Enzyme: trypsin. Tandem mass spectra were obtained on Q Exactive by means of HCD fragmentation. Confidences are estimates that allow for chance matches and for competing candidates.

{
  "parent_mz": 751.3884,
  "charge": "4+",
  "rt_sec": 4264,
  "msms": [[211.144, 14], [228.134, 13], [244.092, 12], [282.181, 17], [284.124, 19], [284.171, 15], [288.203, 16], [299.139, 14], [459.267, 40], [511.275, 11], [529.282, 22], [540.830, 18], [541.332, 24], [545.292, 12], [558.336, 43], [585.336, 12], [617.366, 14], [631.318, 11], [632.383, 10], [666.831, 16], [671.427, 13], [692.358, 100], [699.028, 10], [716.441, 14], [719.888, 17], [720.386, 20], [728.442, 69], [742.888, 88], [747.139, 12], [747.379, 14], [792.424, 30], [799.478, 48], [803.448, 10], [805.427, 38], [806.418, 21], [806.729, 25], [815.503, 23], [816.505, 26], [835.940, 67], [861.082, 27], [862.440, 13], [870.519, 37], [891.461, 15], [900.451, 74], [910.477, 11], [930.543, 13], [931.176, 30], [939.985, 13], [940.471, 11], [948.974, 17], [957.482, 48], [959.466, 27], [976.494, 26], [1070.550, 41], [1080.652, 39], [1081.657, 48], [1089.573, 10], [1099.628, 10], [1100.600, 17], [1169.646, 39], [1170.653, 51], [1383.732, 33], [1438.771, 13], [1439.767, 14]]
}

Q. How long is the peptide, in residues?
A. Residue count: 26.

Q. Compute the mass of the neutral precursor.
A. 3001.524 Da, calculated as (m/z − 1.00728) × 4.

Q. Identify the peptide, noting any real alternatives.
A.
1) [Acetyl]-MNKLYIGNLNESVTPADLEKVFAEHK	99%

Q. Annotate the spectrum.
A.
m/z 228.134: NL internal
m/z 244.092: NE internal
m/z 284.124: PAD internal
m/z 284.171: y2
m/z 511.275: b4-18
m/z 529.282: b4
m/z 545.292: b9^2
m/z 631.318: y5
m/z 666.831: b11^2
m/z 692.358: y12^2
m/z 742.888: y13^2
m/z 747.139: prec-17^4
m/z 792.424: y14^2
m/z 805.427: b6
m/z 835.940: y15^2
m/z 862.440: b7
m/z 891.461: y16-18^2
m/z 900.451: y16^2
m/z 948.974: y17-17^2
m/z 957.482: y17^2
m/z 959.466: b8-17
m/z 976.494: b8
m/z 1089.573: b9
m/z 1100.600: y9
m/z 1383.732: y12